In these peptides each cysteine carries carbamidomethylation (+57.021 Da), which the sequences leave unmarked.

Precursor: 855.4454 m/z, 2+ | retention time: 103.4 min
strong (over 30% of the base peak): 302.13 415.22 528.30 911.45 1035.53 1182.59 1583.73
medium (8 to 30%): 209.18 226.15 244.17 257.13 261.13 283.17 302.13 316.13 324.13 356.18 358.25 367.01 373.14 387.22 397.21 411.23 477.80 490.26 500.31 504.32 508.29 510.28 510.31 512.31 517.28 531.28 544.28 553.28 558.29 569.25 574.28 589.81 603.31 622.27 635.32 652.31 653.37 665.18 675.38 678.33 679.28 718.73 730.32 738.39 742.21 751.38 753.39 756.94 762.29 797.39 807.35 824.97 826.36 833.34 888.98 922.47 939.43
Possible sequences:
* SVDLLFGGGLCSFLPK (confidence 0.90)
Elemental formula: C79H124N18O22S; Monoisotopic mass: 1708.8858 Da; Precursor mass error: -5.6 ppm; Cleavages seen: 7 of 15; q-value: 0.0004; Protein match: Alkaline phosphatase (SPBC14F5.13c, O60109); Taxon: Schizosaccharomyces pombe; Precursor neutral mass: 1708.876 Da; Residues the ladder does not order: S1-D3, G7-L10, C11-S12, F13-L14, P15-K16
Identified fragments: 226.15 -> y2-H2O, 244.17 -> y2, 302.13 -> b3, 387.22 -> a4, 397.21 -> b4-H2O, 415.22 -> b4, 500.31 -> a5, 504.32 -> y4, 510.28 -> b5-H2O, 528.30 -> b5, 675.38 -> b6, 751.38 -> y6, 753.39 -> y14-H2O(2+), 1035.53 -> y10, 1182.59 -> y11

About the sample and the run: This one is from Schizosaccharomyces pombe 927. Experimental condition: material: mitochondria; extract: anti-cMyc immunoprecipitate. The protein sample was treated with trypsin for digestion. Note that the instrument was timsTOF Pro.